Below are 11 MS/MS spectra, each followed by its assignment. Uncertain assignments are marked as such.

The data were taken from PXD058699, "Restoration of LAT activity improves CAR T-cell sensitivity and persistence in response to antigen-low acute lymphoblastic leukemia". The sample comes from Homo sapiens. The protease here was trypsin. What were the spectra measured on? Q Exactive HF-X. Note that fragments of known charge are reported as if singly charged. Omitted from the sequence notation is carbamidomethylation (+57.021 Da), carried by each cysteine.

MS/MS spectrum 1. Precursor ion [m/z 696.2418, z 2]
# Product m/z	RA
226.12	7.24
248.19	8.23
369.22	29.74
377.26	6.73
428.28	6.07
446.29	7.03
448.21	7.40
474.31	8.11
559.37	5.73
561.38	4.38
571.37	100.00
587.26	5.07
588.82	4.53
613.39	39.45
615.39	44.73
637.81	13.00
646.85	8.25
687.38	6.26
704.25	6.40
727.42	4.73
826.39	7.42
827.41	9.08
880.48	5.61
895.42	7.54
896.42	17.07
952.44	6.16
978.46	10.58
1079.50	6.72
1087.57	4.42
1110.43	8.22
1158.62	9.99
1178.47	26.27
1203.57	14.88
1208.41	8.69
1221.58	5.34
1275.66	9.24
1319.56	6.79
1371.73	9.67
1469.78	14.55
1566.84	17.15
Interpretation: IS[Phospho]DSES[Phospho]EDPPR - outside chance, 25%; ISDS[Phospho]ES[Phospho]EDPPR - outside chance, 20%; IS[Phospho]DS[Phospho]ESEDPPR - outside chance, 10%
The doubt is over which residue is modified.
Fragment ions under the best match:
369.22,y3

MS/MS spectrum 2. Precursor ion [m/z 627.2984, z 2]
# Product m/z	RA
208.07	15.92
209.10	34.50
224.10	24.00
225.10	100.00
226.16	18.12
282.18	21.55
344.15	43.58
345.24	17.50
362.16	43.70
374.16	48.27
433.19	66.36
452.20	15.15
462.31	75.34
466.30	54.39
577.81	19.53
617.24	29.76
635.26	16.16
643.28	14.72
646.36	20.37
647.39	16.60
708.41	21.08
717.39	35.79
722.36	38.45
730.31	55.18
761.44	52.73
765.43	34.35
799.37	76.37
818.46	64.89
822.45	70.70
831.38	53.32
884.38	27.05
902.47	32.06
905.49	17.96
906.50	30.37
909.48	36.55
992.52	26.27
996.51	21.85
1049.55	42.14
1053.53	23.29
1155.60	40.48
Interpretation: AS[Phospho]LGQASIQNGK - probable, 90%
Fragment ions:
646.36,y6
717.39,y7
902.47,y9

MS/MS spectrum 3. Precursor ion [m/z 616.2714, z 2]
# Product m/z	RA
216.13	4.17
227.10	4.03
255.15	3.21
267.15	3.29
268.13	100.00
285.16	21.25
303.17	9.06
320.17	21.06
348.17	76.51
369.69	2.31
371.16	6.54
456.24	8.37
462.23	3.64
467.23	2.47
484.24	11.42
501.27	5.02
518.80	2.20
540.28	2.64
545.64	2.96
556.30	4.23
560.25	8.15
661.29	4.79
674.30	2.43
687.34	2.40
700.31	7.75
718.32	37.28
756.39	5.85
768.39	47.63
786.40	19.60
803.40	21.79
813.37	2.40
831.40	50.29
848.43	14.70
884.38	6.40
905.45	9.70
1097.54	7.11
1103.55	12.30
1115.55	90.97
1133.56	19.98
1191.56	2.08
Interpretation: [Gln->pyro-Glu]-QVHPDTGISS[Phospho]K - favoured, 75%; [Gln->pyro-Glu]-QVHPDTGIS[Phospho]SK - outside chance, 20%
The doubt is over which residue is modified.
Fragment ions under the best match:
884.38,y8
348.17,b3
560.25,b5
661.29,b6
718.32,b7
831.40,b8
216.13,y2-H3PO4
303.17,y3-H3PO4
786.40,y8-H3PO4
462.23,y9-H3PO4 2+
700.31,b7-H2O
320.17,a3
803.40,a8
371.16,int(PDTG)
484.24,int(PDTGI)

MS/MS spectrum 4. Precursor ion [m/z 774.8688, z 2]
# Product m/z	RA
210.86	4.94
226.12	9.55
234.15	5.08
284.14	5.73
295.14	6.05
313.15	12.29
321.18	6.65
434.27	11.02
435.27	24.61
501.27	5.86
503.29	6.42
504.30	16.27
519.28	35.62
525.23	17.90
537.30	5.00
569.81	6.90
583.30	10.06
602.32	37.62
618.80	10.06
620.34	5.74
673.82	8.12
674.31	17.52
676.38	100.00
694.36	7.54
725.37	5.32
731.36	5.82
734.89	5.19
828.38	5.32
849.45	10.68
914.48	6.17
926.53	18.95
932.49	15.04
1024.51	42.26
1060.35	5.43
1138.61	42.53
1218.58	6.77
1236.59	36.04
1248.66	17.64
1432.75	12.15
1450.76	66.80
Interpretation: SPQPDPVKT[Phospho]PTSSK - secure, 99%
Fragment ions:
234.15,y2
321.18,y3
519.28,y5
828.38,y7
1024.51,y9
1236.59,y11
618.80,y11 2+
731.36,y13 2+
313.15,b3
525.23,b5
849.45,b8
501.27,y5-H2O
602.32,y6-H3PO4
926.53,y9-H3PO4
1138.61,y11-H3PO4
1218.58,y11-H2O
569.81,y11-H3PO4 2+
673.82,y12-H2O 2+
674.31,y12-NH3 2+
295.14,b3-H2O
932.49,b9-H3PO4
226.12,int(PQ)
537.30,int(PDPVK)

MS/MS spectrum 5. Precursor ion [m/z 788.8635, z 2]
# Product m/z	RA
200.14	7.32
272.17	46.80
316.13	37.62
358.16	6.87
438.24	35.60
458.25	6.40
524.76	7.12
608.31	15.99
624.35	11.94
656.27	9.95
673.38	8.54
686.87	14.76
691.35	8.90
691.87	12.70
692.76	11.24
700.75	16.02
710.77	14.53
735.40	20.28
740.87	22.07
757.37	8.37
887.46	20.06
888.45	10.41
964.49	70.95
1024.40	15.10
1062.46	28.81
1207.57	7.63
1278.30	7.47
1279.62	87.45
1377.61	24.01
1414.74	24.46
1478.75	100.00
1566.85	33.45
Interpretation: AKPAM[Oxidation]PQDSVPS[Phospho]PR - probable, 90%
Fragment ions:
272.17,y2
1062.46,y9
1377.61,y12
200.14,b2
438.24,y4-H3PO4
624.35,y6-H3PO4
964.49,y9-H3PO4
1279.62,y12-H3PO4
1207.57,b12-H3PO4
316.13,int(PAM[Oxidation])
656.27,int(PAM[Oxidation]PQD)

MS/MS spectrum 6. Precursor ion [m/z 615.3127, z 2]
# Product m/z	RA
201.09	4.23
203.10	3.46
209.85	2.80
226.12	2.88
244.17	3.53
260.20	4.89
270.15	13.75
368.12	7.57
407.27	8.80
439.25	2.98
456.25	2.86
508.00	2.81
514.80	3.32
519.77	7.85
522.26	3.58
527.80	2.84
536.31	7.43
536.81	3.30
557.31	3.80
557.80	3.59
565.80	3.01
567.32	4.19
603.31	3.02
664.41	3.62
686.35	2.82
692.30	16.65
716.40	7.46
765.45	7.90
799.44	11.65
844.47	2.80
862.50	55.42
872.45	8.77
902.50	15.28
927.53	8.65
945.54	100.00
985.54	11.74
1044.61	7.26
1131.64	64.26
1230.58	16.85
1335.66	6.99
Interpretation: SVT[Phospho]PTKEFLK - secure, 98%
Fragment ions:
260.20,y2
407.27,y3
536.31,y4
664.41,y5
765.45,y6
862.50,y7
522.26,y8 2+
368.12,b3
945.54,y8-H3PO4
1044.61,y9-H3PO4
270.15,b3-H3PO4
872.45,b8-H3PO4
985.54,b9-H3PO4
456.25,int(PTKE)
603.31,int(PTKEF)
716.40,int(PTKEFL)

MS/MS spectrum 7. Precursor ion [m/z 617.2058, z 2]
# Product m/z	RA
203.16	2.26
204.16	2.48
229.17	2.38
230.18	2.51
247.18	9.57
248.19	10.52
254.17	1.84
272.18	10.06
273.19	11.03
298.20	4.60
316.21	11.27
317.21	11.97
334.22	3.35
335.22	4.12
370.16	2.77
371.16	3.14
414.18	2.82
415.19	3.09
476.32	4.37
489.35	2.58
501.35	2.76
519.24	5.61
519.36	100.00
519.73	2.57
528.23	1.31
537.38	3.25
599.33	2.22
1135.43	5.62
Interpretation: S[Phospho]RSHS[Phospho]DNDR - outside chance, 30%; SRS[Phospho]HS[Phospho]DNDR - outside chance, 15%; S[Phospho]RS[Phospho]HSDNDR - outside chance, 10%
The doubt is over which residue is modified.
Fragment ions under the best match: no assignments

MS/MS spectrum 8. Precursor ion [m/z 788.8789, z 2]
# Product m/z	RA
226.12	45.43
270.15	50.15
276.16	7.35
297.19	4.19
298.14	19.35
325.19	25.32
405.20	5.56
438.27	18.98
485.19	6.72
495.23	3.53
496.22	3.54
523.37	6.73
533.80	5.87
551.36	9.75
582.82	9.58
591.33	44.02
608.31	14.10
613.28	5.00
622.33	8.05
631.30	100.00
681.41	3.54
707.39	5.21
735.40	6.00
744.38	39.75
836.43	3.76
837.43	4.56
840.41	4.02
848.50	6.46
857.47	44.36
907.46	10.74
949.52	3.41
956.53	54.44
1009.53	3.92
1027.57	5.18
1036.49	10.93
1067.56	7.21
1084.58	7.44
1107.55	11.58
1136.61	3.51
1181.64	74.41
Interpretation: DS[Phospho]IPQVLLPEEEK - secure, 99%
Fragment ions:
276.16,y2
405.20,y3
631.30,y5
744.38,y6
857.47,y7
956.53,y8
1084.58,y9
1181.64,y10
591.33,y10 2+
613.28,y5-H2O
1067.56,y9-NH3
533.80,y9-H2O 2+
582.82,y10-NH3 2+
298.14,b3-H3PO4
622.33,b6-H3PO4
735.40,b7-H3PO4
848.50,b8-H3PO4
226.12,int(PQ)
325.19,int(PQV)
438.27,int(IPQV)
485.19,int(PEEE)
551.36,int(PQVLL)

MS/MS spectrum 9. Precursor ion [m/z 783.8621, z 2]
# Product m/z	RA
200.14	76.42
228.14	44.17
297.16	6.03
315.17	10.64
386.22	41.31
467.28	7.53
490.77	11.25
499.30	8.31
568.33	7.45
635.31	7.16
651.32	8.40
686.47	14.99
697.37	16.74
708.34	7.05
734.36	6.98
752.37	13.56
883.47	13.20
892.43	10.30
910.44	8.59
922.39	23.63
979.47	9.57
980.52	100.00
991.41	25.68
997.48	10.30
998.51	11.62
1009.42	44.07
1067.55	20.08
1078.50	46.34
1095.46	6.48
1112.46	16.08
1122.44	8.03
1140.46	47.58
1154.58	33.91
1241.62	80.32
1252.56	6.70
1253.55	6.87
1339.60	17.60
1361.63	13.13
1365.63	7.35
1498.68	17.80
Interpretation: NISSSPSVES[Phospho]LPGGR - secure, 98%
Fragment ions:
386.22,y4
499.30,y5
1078.50,y10
1252.56,y12
1339.60,y13
228.14,b2
315.17,b3
568.33,y6-H3PO4
697.37,y7-H3PO4
883.47,y9-H3PO4
980.52,y10-H3PO4
490.77,y10-H3PO4 2+
1067.55,y11-H3PO4
1154.58,y12-H3PO4
1241.62,y13-H3PO4
297.16,b3-H2O
200.14,a2

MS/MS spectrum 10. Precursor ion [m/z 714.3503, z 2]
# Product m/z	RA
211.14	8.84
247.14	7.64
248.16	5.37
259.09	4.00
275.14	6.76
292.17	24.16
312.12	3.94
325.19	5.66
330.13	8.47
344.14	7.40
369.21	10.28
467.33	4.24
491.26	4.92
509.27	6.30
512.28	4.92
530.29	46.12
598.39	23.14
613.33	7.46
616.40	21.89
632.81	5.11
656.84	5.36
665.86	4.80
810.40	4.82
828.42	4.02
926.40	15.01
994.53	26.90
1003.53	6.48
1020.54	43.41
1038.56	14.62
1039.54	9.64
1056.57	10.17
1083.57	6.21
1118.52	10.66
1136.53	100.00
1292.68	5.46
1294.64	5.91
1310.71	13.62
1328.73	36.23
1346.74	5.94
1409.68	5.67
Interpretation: YKPLNTT[Phospho]PNATK - probable, 90%; YKPLNT[Phospho]TPNATK - outside chance, 5%
The doubt is over which residue is modified.
Fragment ions under the best match:
248.16,y2
530.29,y5
926.40,y8
1136.53,y10
632.81,y11 2+
292.17,b2
512.28,y5-H2O
613.33,y6-H3PO4
828.42,y8-H3PO4
1038.56,y10-H3PO4
1118.52,y10-H2O
275.14,b2-NH3
211.14,int(PL)
325.19,int(PLN)

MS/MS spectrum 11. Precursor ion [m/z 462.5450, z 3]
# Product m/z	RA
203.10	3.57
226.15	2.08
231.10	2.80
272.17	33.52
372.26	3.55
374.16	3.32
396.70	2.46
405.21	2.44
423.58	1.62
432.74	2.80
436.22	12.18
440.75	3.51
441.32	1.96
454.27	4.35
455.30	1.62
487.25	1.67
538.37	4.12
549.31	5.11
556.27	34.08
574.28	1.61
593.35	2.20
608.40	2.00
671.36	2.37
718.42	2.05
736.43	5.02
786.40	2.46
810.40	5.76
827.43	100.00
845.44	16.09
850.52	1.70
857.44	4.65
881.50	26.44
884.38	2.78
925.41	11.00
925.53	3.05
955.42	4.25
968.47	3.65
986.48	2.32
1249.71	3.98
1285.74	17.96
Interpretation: LSTEADTDT[Phospho]PKK - favoured, 75%; LSTEADT[Phospho]DTPKK - outside chance, 10%
The doubt is over which residue is modified.
Fragment ions under the best match:
372.26,y3
884.38,y7
955.42,y8
455.30,y4-H3PO4
671.36,y6-H3PO4
786.40,y7-H3PO4
857.44,y8-H3PO4
986.48,y9-H3PO4